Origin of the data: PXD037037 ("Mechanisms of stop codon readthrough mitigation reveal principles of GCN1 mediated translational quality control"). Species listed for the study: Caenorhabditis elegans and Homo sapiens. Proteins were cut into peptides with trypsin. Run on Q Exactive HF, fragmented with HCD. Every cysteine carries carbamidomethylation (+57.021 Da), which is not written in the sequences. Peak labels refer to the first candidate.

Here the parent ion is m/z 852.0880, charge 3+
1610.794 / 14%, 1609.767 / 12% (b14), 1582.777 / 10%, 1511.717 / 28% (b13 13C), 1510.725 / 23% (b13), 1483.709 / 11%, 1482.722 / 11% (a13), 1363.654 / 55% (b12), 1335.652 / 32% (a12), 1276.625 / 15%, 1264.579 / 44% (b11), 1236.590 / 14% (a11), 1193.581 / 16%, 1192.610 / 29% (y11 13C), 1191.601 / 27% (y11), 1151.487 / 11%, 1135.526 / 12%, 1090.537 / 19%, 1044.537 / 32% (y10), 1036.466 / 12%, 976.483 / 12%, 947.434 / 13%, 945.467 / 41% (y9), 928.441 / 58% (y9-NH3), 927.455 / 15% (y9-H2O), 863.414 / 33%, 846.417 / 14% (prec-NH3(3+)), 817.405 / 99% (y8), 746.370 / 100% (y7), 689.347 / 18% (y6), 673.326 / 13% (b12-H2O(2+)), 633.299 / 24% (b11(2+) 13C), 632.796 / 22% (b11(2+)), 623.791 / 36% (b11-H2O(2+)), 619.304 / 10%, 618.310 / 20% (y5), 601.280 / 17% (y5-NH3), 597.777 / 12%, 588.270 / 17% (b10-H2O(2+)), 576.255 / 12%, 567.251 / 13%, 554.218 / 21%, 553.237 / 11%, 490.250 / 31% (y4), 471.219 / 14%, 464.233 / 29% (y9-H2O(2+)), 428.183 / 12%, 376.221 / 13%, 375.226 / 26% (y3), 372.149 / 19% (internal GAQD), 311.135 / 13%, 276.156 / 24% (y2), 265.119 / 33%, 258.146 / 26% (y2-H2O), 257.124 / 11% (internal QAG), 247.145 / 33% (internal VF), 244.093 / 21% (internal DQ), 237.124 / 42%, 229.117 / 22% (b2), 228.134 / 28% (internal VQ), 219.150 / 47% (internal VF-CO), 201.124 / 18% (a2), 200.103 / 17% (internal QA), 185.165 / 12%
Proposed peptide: LN[Deamidated]SFTERDQTAVFVQAGAQDVEK [0.75] or LNSFTERDQ[Deamidated]TAVFVQAGAQDVEK [0.10]
The fragments leave the site open.
Source protein: Cytochrome b-c1 complex subunit 1, mitochondrial (ucr-1, P98080)
Taxon: Caenorhabditis elegans
Neutral mass: 2553.242 Da